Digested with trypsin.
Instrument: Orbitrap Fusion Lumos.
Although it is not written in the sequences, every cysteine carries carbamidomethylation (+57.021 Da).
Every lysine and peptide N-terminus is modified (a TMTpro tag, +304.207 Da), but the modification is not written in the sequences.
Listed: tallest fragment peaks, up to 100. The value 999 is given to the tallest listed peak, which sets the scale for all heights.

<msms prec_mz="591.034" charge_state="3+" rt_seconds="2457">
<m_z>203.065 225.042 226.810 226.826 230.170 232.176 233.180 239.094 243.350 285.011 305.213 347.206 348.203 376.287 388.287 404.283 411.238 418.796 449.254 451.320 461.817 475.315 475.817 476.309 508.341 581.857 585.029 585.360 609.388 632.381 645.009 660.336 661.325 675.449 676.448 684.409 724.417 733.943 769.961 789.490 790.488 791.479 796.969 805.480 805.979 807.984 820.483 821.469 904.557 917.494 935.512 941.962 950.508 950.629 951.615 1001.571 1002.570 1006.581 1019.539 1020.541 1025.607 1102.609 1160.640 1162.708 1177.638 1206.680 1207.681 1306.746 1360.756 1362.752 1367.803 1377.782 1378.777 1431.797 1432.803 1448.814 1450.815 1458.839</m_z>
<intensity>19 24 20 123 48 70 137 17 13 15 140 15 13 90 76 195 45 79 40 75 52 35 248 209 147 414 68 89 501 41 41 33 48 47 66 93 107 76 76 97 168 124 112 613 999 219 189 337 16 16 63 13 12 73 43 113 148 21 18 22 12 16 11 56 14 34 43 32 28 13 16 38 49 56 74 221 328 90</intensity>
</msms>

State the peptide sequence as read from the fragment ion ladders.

The neutral mass calculated from the precursor m/z 591.034 and charge 3+ is 1770.080 Da.

From the C-terminus, the y series, with water plus one proton (19.018) as its origin:
y1 451.320: +432.302 = K(+304.21)
y2 508.341: +57.021 = G
y3 609.388: +101.047 = T
y4 724.417: +115.029 = tentatively D
y5 821.469: +97.052 = P
y6 935.512: +114.043 = N
y7 1367.803: +432.291 = K(+304.21)
Remaining mass between the last y ion and MH+: 403.28 = V with the terminal +304.21

We read the b series from the N-terminus, starting from a proton (1.007):
b1 404.283: +403.276 = V with the terminal +304.21
b3 950.629: +546.346 = perhaps K(+304.21) + N (order unknown)
b5 1162.708: +212.079 = perhaps D + P (order unknown)
From the last b ion to the whole peptide (MH+ - H2O): 590.37 = a gap, not read here

Result: VKNP[115.029 Da]TGK, incomplete where a mass is shown.

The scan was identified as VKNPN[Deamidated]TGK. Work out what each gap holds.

Gap 115.029 -> N[Deamidated] (115.027)
Calculated mass 1770.082 Da; observed 1770.080 Da.

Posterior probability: 99%
Assigned peaks:
| m/z | ion |
|---|---|
| 451.320 | y1 |
| 508.341 | y2 |
| 609.388 | y3 |
| 724.417 | y4 |
| 821.469 | y5 |
| 411.238 | y5^2 |
| 935.512 | y6 |
| 1367.803 | y7 |
| 684.409 | y7^2 |
| 404.283 | b1 |
| 418.796 | b2^2 |
| 950.629 | b3 |
| 475.817 | b3^2 |
| 1162.708 | b5 |
| 581.857 | b5^2 |
| 632.381 | b6^2 |
| 917.494 | y6-H2O |
| 376.287 | a1 |
| 585.029 | precursor-H2O^3 |
| 585.360 | precursor-NH3^3 |
| 305.213 | intact tag |